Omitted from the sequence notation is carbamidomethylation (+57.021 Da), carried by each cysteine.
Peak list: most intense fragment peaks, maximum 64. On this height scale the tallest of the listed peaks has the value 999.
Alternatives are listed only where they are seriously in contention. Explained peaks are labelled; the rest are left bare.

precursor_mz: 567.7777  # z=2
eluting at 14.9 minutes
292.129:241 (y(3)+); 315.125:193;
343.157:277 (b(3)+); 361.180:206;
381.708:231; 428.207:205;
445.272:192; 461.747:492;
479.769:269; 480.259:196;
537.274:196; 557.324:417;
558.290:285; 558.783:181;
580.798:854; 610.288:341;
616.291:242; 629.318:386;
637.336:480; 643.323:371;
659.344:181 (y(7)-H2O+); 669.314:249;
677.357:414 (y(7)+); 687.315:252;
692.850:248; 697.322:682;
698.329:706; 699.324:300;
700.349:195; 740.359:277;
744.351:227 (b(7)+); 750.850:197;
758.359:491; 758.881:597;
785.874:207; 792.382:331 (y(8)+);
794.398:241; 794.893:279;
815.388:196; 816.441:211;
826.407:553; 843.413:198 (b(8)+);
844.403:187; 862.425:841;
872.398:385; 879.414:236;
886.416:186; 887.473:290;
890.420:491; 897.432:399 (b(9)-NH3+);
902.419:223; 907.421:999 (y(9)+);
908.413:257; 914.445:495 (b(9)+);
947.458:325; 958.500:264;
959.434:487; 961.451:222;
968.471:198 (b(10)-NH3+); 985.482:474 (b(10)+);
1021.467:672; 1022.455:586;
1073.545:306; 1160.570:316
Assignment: LNDDGKTVAAM (possible); or INDDGKTVAAM (possible)

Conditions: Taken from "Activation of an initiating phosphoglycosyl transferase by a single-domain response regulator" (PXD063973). The sample under study is from Myxococcus xanthus DK 1622. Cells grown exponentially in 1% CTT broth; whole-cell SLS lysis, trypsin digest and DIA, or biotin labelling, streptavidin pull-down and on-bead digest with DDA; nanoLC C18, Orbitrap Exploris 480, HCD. Protein cleavage by trypsin. Instrument = Orbitrap Exploris 480; fragmentation = HCD.